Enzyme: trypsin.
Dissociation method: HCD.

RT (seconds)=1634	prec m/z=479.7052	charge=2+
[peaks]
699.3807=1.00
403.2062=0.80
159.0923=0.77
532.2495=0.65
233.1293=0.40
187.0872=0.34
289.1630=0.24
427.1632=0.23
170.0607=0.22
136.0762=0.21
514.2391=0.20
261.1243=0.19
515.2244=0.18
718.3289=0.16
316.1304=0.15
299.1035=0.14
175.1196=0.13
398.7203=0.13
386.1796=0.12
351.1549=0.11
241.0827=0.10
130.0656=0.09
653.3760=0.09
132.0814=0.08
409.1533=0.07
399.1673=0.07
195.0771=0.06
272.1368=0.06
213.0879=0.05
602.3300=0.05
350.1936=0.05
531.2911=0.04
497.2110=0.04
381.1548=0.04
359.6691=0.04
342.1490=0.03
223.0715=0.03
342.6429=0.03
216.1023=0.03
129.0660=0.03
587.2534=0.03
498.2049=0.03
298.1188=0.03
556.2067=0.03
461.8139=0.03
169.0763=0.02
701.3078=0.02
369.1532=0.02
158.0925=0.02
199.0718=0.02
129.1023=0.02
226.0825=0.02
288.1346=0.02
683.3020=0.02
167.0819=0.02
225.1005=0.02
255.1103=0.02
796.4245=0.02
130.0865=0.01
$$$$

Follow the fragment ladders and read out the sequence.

The precursor has m/z 479.7052 and charge 2+, which gives a neutral mass of 957.396 Da.

Starting from water plus a proton (19.018), the y series reads from the C-terminus:
y1 175.1196: +156.1018 = R
y2 289.1630: +114.0434 = N
y3 403.2062: +114.0432 = N
y4 532.2495: +129.0433 = E
y5 718.3289: +186.0794 = W
From the end of the y ladder to the whole peptide (MH+): 240.07 = an open gap

The b series goes from the N-terminus, and its starting value is a proton (1.007):
b ion 241.0827: +240.0754 = an open gap
b ion 427.1632: +186.0805 = W
b ion 556.2067: +129.0435 = E
Final b -> MH+ less water: 384.19 = an open gap

Together the steps give <240.0754>WENNR, with each open stretch written as its mass.

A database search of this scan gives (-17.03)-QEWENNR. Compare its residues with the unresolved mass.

- (-17.03)-QE: calculated 240.075, observed 240.0754
Peptide mass: 957.394 Da (calculated).

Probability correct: 99%
Matched peaks: y1-NH3 (158.09) | imm. W (159.09) | y1 (175.12) | a2 (213.09) | b2-H2O (223.07) | b2 (241.08) | y2-NH3 (272.14) | int EW-CO (288.13) | y2 (289.16) | int EW-H2O (298.12) | int EW (316.13) | y5-NH3²⁺ (351.15) | y5²⁺ (359.67) | y3-NH3 (386.18) | a3 (399.17) | y3 (403.21) | b3-H2O (409.15) | b3 (427.16) | y4-H2O (514.24) | y4-NH3 (515.22) | y4 (532.25) | b4 (556.21) | y5-NH3 (701.31) | y5 (718.33)